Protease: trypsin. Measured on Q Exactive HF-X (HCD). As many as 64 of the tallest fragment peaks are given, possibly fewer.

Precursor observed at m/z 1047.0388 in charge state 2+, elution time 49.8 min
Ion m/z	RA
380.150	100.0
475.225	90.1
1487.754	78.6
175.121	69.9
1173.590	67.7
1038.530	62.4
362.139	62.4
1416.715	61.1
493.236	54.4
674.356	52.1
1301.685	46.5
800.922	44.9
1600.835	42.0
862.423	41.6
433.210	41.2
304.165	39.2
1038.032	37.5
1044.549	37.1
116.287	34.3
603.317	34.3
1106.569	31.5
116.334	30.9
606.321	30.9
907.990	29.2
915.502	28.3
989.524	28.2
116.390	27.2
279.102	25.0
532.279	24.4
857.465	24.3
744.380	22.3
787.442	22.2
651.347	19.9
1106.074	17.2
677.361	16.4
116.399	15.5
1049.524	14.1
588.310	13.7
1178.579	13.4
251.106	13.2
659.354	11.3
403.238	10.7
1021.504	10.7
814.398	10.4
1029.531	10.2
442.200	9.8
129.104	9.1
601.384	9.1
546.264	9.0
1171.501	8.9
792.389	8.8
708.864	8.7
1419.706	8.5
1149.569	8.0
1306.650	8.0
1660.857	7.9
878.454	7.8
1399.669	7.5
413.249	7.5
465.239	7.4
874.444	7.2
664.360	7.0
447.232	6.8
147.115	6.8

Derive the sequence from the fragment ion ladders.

Precursor neutral mass is 2092.063 Da (m/z 1047.0388, charge state 2+).

y series read C-terminus first; origin at water plus a proton (19.018):
y1 175.121: +156.103 = R
y2 304.165: +129.044 = E
y3 433.210: +129.045 = E
y4 532.279: +99.069 = V
y5 603.317: +71.038 = A
y6 674.356: +71.039 = A
y7 787.442: +113.086 = L/I
y8 915.502: +128.060 = Q
y9 1044.549: +129.047 = E
y10 1173.590: +129.041 = E
y11 1301.685: +128.095 = K
y12 1416.715: +115.030 = D
y13 1487.754: +71.039 = A
y14 1600.835: +113.081 = L/I
Step from the final y ion to the whole peptide (MH+): 492.24 = an unread stretch

b series | from N-terminus | start H+ (1.007):
b2 279.102: +278.095 = a mass that would fit D + Y, or F + M, or M + M(+15.99)
b3 380.150: +101.048 = T
b4 493.236: +113.086 = L/I
b5 606.321: +113.085 = L/I
b6 677.361: +71.040 = A
b7 792.389: +115.028 = D
b9 1049.524: +257.135 = a mass that would fit A + W, or E + K, or R + T
b10 1178.579: +129.055 = E
b? 1660.857: +482.278 = an unread stretch
Last b -> MH+ - H2O (whole peptide): 414.20 = an unread stretch

These steps get as far as (278.095 Da)TLLADKEEQLAAVEER, leaving the gaps open. Mass does not tell L from I, so L stands for either.

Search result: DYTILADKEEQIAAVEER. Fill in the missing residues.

Gap 278.095 -> DY (278.090)
Its calculated mass is 2092.032 Da, and the precursor gives 2092.063.

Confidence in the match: 0.99
Annotated peaks: 380.150 is b3, 475.225 is b4-H2O, 1487.754 is y13, 175.121 is y1, 1173.590 is y10, 1038.530 is prec-NH3++, 362.139 is b3-H2O, 1416.715 is y12, 493.236 is b4, 674.356 is y6, 1301.685 is y11, 800.922 is y14++, 1600.835 is y14, 433.210 is y3, 304.165 is y2, 1038.032 is prec-H2O++, 1044.549 is y9, 603.317 is y5, 606.321 is b5, 907.990 is y16++, 915.502 is y8, 989.524 is y17++, 279.102 is b2, 532.279 is y4, 857.465 is y15++, 744.380 is y13++, 787.442 is y7, 651.347 is y11++, 677.361 is b6, 1049.524 is b9, 588.310 is b5-H2O, 1178.579 is b10, 251.106 is a2, 659.354 is b6-H2O, 792.389 is b7, 708.864 is y12++, 1660.857 is b15, 465.239 is a4